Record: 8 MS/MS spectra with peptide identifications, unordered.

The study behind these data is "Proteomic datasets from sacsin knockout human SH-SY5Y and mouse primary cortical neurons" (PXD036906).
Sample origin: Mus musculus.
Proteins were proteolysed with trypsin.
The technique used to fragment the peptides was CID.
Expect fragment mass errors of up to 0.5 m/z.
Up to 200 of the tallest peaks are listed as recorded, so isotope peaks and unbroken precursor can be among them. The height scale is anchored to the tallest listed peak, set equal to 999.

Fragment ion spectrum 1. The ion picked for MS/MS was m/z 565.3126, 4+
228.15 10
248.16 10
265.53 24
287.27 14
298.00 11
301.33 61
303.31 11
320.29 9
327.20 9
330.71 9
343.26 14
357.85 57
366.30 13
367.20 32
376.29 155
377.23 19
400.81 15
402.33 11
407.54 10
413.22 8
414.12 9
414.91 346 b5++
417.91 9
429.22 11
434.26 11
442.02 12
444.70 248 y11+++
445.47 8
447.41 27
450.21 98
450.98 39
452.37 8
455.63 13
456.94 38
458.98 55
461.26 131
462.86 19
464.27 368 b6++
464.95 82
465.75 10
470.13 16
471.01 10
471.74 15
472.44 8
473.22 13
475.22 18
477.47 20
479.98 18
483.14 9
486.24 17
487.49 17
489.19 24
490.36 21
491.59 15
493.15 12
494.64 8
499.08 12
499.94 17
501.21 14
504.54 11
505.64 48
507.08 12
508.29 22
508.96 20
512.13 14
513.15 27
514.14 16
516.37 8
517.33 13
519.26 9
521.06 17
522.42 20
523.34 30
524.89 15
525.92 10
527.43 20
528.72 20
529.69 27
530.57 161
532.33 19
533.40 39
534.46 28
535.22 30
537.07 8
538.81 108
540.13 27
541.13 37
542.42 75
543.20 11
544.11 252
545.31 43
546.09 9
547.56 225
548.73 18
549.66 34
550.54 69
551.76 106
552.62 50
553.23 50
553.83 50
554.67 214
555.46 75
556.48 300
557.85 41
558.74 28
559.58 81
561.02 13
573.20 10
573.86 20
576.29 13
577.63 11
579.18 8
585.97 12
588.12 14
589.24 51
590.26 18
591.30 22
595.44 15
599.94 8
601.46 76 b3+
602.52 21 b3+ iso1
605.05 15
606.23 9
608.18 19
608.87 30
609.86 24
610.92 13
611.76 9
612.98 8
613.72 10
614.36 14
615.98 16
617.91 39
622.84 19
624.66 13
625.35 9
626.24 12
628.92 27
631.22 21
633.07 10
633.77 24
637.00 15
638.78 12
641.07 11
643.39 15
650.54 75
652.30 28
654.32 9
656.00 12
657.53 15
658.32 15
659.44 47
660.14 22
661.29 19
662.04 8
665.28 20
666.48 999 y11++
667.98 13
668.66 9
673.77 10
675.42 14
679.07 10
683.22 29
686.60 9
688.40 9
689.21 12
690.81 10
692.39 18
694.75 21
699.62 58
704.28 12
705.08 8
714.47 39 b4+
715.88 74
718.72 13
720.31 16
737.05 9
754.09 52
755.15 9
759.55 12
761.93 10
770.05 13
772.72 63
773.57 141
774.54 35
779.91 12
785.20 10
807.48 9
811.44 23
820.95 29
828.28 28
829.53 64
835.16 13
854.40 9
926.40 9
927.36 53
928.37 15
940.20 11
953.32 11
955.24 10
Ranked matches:
* [TMT6plex]-HYALNVPLYTHFTSPIR, very high, 99%
Molecular formula: C104[13C]4H161N26[15N]O26
Precursor error: +0.1 ppm
Matched intensity: 27%
Organism: Mus musculus

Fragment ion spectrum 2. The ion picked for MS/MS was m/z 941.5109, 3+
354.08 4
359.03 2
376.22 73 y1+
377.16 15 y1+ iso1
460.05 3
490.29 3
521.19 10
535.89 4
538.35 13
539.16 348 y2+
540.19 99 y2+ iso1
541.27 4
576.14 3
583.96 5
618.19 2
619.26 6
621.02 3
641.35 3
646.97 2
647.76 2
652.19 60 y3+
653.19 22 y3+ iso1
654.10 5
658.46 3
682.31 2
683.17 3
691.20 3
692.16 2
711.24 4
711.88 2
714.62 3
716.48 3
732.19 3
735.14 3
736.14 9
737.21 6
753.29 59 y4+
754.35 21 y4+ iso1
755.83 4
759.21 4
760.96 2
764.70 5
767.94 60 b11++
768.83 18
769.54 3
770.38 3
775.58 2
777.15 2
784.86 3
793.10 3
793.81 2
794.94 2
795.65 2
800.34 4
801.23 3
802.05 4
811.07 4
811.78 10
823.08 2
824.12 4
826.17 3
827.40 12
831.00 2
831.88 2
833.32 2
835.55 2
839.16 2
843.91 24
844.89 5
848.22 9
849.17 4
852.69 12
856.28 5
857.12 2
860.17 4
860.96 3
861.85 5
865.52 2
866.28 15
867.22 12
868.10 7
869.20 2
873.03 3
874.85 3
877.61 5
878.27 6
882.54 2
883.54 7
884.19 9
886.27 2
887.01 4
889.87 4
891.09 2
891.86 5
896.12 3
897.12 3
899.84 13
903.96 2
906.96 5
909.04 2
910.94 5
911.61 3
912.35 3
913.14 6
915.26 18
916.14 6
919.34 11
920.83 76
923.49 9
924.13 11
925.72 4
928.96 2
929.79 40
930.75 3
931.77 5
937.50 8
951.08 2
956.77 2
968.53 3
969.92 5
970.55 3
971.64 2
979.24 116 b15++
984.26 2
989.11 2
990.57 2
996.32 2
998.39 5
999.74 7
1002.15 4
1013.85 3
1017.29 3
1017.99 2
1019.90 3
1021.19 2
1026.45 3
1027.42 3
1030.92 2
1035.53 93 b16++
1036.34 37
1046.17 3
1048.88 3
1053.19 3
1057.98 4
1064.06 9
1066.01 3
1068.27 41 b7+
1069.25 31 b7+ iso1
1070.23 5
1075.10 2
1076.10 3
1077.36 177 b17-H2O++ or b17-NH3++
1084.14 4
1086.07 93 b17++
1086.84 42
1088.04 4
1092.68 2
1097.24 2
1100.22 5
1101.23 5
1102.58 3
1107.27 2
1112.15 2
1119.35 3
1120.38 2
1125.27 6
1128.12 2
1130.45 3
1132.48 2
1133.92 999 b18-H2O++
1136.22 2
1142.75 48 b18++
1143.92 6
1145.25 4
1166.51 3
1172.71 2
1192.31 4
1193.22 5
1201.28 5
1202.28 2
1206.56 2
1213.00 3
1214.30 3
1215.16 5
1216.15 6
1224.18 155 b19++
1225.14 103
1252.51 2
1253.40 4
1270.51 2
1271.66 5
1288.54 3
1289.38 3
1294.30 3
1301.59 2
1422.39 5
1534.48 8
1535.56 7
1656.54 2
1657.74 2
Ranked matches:
* [TMT6plex]-FLMDGFQPQQLSTYALTLYK[TMT6plex], high, 90%
Molecular formula: C127[13C]8H206N26[15N]2O35S
Precursor error: -0.8 ppm
Matched intensity: 70%
Organism: Mus musculus

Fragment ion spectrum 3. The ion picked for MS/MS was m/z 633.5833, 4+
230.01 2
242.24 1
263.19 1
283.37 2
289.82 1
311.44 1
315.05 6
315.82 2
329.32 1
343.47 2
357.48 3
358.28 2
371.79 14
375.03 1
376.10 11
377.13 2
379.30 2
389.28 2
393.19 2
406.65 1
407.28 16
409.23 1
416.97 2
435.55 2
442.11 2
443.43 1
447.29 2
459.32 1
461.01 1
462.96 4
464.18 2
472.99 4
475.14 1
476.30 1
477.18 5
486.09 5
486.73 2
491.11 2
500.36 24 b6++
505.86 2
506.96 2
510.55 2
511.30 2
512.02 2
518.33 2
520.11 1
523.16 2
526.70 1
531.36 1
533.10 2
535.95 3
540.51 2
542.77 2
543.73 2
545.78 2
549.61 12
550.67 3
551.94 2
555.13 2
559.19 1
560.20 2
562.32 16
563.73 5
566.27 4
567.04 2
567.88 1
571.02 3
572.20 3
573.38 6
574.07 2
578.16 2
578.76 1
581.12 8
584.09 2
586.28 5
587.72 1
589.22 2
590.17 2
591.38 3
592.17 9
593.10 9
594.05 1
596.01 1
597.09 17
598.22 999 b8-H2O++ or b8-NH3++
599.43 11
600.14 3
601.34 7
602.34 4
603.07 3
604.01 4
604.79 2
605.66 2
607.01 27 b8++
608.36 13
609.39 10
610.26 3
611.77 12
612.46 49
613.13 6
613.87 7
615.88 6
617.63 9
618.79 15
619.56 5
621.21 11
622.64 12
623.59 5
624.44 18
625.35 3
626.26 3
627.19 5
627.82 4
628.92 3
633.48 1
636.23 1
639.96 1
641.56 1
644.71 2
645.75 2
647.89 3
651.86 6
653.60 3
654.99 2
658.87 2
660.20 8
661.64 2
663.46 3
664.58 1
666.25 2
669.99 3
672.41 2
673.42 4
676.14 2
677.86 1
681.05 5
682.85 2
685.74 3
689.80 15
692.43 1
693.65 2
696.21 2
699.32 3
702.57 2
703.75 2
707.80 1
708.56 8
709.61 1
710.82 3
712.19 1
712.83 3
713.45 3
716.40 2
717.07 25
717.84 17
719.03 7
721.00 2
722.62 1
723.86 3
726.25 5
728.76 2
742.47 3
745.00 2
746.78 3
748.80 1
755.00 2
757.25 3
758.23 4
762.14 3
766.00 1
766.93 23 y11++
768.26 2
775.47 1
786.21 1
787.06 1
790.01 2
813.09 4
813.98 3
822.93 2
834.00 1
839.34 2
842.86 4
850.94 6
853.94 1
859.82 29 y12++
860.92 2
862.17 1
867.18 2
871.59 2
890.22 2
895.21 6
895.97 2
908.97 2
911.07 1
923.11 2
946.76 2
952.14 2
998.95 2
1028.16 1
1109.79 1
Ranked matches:
* [TMT6plex]-HDM[Oxidation]LAWVNDSLHLNYTK[TMT6plex], high, 90%
Molecular formula: C108[13C]8H177N27[15N]2O32S
Precursor error: -0.1 ppm
Matched intensity: 59%
Organism: Mus musculus

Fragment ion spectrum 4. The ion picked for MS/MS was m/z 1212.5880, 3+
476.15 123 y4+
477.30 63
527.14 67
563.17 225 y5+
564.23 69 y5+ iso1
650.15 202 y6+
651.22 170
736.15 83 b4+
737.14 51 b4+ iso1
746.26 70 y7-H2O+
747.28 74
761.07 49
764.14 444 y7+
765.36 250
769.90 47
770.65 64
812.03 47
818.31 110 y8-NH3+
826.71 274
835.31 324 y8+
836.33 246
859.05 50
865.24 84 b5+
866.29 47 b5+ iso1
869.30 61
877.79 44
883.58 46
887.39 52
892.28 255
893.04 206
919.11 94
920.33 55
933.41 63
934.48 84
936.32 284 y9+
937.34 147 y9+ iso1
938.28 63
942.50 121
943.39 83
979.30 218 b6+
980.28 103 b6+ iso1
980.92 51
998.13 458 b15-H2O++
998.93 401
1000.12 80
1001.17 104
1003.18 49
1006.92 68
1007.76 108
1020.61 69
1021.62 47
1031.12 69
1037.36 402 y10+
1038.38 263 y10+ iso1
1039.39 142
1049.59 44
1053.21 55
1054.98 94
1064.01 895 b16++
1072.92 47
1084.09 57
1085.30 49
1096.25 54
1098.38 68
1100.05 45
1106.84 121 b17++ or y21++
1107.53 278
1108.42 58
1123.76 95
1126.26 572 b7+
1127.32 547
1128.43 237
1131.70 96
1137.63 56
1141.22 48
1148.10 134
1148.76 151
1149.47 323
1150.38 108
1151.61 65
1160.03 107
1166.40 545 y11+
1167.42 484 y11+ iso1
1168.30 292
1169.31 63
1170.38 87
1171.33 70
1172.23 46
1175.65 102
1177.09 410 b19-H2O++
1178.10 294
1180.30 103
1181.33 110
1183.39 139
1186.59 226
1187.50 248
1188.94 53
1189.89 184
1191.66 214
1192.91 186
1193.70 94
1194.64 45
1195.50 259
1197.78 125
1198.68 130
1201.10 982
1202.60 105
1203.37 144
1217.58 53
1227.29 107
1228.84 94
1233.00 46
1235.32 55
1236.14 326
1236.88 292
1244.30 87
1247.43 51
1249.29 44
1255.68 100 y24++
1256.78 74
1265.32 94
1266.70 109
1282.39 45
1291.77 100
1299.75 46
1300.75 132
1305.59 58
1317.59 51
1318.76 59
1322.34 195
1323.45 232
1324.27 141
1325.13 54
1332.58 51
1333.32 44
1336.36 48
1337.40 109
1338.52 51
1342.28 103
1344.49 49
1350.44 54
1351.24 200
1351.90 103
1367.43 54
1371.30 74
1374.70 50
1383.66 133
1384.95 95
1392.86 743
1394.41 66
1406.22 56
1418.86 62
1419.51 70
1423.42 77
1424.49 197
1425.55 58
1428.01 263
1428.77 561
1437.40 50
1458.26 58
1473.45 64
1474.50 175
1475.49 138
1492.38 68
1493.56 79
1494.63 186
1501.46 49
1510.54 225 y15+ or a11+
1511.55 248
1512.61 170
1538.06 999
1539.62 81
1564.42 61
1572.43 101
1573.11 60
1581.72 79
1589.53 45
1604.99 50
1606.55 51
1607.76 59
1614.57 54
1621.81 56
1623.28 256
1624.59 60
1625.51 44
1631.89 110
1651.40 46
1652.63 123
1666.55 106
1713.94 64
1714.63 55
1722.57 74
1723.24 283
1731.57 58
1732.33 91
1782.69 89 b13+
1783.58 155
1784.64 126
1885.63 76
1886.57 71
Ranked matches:
* [TMT6plex]-YDDIENFPLSDLMTEISTGVETTANSSTSLR, very high, 99%
Molecular formula: C152[13C]4H248N37[15N]O59S
Precursor error: +0.6 ppm
Matched intensity: 25%
Organism: Mus musculus

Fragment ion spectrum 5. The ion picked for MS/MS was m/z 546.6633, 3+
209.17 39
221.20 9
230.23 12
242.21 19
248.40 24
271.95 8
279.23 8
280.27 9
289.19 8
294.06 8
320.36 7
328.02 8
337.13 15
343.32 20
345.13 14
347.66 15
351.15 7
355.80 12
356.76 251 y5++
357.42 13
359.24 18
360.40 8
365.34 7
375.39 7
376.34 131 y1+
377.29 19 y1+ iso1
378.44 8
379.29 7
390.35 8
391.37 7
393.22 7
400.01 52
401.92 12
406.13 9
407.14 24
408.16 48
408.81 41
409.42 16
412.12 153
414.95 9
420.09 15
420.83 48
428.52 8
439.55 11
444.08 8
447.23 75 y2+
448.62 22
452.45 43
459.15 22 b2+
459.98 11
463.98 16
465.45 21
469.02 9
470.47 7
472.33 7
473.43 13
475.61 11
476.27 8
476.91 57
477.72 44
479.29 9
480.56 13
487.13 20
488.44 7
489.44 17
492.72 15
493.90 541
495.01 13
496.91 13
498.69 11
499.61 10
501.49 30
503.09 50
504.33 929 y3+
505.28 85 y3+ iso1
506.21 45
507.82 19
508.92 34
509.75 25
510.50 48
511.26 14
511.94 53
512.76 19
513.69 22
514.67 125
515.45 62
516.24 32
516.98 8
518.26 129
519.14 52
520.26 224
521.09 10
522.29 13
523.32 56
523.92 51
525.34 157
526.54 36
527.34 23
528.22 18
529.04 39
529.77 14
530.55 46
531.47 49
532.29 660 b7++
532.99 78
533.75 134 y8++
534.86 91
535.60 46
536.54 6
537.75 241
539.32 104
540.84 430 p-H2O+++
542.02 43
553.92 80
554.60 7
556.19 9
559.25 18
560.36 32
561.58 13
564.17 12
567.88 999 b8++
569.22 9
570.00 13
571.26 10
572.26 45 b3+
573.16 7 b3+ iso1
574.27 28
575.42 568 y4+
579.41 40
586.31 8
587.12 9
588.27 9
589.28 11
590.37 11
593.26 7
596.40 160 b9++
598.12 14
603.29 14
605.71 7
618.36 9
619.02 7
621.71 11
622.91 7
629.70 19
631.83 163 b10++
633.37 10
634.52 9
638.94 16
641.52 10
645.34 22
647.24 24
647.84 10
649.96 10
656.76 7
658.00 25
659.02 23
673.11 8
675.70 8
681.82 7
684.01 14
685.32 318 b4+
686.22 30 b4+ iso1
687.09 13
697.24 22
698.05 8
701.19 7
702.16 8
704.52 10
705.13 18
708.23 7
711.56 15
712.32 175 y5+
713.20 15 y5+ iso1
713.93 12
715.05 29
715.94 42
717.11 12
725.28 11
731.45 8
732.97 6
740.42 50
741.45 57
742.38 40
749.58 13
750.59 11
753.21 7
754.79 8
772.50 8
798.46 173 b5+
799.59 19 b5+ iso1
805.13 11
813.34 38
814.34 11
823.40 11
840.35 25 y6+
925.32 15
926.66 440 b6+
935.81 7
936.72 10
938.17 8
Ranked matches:
* [TMT6plex]-DNLLIQHAGAK[TMT6plex], very high, 99%
Molecular formula: C67[13C]8H126N18[15N]2O20
Precursor error: +0.9 ppm
Matched intensity: 54%
Organism: Mus musculus

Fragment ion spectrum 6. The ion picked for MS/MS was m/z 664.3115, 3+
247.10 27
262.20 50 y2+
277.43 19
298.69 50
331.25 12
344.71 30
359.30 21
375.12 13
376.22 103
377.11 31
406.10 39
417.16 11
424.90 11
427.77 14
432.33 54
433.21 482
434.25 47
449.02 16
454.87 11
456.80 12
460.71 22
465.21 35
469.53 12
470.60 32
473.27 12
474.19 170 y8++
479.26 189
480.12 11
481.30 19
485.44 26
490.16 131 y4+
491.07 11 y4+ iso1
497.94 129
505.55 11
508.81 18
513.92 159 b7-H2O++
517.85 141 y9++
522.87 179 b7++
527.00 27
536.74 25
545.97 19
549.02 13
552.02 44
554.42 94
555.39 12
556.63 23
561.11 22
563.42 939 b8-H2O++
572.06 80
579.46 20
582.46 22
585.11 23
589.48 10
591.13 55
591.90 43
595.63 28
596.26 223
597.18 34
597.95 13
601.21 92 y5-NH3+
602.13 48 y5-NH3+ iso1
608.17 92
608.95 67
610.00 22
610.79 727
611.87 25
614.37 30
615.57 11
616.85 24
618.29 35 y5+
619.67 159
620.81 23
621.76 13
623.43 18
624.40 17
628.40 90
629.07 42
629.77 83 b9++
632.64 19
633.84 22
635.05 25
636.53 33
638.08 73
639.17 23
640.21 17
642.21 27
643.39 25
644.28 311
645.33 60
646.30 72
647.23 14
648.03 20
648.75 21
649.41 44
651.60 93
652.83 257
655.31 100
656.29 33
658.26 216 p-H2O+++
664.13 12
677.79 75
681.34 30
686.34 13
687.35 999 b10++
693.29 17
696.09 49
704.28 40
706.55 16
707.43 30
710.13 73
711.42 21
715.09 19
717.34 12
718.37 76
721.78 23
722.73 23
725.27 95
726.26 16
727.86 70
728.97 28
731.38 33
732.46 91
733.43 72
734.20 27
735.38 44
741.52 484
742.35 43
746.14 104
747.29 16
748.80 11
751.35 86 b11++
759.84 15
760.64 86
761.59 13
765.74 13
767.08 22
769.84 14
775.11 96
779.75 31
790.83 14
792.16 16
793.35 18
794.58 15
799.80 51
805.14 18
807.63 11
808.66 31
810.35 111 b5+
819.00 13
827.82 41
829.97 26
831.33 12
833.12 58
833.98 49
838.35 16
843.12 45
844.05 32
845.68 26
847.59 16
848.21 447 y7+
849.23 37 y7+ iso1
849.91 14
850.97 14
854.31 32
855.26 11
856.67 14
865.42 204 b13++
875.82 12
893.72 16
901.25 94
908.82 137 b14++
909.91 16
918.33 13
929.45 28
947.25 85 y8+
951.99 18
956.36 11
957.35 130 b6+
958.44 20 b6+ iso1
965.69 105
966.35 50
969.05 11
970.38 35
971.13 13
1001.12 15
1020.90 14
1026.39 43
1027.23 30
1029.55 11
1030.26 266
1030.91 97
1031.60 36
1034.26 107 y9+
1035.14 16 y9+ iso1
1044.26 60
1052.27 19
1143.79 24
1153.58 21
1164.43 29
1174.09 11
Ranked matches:
* [TMT6plex]-YSESNFSVDDQDLSR, high, 90%
Molecular formula: C81[13C]4H128N21[15N]O33
Precursor error: +0.4 ppm
Matched intensity: 35%
Organism: Mus musculus

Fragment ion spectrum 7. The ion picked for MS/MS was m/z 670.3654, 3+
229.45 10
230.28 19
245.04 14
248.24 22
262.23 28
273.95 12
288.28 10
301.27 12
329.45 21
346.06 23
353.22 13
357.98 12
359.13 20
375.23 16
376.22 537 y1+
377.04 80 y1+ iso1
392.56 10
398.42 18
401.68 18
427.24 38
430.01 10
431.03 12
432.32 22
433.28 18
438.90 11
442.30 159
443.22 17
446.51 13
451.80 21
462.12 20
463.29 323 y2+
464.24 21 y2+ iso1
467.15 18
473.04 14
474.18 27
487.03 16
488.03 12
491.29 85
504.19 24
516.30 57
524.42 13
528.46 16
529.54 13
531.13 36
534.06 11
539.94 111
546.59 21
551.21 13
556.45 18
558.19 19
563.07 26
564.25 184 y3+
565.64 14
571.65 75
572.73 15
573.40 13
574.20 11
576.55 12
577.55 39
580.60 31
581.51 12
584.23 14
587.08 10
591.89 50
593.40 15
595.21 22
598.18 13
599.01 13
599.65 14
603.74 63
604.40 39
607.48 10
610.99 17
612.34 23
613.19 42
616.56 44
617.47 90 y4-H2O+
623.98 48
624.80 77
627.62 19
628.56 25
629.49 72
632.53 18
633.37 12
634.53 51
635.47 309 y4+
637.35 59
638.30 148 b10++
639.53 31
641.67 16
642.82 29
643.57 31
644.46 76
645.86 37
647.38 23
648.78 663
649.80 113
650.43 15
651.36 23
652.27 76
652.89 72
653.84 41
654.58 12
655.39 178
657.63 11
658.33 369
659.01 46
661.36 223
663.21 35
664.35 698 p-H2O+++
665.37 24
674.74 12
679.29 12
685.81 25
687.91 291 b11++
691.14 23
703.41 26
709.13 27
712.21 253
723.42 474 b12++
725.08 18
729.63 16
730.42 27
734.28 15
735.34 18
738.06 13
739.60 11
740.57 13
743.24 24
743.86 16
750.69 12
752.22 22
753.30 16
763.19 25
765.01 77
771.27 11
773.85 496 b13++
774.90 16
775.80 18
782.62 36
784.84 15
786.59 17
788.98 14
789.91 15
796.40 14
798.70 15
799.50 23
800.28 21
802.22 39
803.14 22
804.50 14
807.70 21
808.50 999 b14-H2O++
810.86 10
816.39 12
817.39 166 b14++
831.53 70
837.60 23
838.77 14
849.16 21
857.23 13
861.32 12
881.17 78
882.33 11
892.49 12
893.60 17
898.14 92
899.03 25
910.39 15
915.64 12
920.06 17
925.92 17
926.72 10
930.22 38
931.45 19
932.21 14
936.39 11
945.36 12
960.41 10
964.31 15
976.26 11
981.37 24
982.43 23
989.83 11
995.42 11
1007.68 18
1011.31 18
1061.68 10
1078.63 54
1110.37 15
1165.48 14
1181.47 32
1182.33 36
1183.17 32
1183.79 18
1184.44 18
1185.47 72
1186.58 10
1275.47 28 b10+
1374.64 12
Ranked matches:
* [TMT6plex]-TSDAVVQTEDVATSK[TMT6plex], very high, 99%
Molecular formula: C79[13C]8H147N19[15N]2O32
Precursor error: +0.7 ppm
Matched intensity: 43%
Organism: Mus musculus

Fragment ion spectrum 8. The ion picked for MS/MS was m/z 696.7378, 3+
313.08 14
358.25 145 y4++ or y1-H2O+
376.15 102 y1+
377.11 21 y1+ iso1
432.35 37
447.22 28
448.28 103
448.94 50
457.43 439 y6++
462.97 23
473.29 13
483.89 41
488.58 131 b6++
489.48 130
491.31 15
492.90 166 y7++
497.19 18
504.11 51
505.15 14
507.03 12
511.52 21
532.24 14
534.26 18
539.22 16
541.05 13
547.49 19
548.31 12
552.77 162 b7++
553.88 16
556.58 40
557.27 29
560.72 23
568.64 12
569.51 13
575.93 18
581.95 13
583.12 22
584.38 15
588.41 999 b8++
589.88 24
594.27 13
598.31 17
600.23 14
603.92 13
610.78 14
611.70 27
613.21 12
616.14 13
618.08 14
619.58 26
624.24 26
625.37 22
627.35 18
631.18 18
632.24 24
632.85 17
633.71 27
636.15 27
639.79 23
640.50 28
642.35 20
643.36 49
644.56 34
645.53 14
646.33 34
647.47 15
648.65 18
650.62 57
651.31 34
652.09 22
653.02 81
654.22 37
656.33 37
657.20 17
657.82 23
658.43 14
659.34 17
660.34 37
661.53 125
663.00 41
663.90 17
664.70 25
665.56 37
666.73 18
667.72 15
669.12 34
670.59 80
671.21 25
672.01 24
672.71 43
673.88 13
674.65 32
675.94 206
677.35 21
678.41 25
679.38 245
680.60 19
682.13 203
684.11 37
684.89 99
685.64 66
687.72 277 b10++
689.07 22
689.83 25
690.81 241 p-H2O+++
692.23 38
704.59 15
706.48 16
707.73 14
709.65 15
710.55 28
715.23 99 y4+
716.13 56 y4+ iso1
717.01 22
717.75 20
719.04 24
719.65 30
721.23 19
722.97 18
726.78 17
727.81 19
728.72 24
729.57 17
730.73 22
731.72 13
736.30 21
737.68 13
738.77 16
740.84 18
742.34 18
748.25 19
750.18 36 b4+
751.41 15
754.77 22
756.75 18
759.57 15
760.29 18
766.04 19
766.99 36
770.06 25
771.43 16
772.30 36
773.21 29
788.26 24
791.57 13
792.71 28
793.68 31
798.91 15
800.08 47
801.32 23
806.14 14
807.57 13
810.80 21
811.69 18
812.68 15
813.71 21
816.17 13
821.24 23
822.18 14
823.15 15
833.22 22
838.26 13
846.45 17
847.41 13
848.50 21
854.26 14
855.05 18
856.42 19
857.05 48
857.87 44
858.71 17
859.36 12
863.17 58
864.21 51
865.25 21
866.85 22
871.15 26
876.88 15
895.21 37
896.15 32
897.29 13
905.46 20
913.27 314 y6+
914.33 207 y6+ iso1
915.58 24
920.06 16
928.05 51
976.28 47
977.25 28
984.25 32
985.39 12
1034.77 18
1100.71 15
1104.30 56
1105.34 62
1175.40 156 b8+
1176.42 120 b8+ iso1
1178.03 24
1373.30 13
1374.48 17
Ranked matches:
* [TMT6plex]-EEVYIIQAPTPEIK[TMT6plex], very high, 99%
Molecular formula: C91[13C]8H160N18[15N]2O28
Precursor error: -0.2 ppm
Matched intensity: 41%
Organism: Mus musculus